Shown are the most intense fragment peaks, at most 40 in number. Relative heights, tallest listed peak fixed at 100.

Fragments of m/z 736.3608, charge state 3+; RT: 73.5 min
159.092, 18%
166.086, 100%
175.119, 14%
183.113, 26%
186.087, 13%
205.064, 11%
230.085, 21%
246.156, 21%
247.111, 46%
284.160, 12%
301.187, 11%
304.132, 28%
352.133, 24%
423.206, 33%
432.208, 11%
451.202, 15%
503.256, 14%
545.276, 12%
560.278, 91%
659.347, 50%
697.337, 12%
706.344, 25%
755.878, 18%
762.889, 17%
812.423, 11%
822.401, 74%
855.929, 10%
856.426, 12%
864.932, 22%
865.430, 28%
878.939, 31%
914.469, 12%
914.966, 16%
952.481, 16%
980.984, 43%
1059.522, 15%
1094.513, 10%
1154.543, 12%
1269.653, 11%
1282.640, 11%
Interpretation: VM[+15.9949]GFIGGTSDRPAPISDKEVD
Estimated probability: 0.60
Neutral mass: 2206.061 Da
Fragment annotation: b2-CH4SO (183.113); b2 (247.111); b3 (304.132); int(M[+15.9949]GF) (352.133); a4 (423.206); b4 (451.202); y13-NH3++ (706.344); y16++ (822.401); y17++ (878.939); y18++ (952.481); y19++ (980.984)

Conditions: The digesting enzyme was trypsin. Data were collected with HCD fragmentation on Q Exactive HF.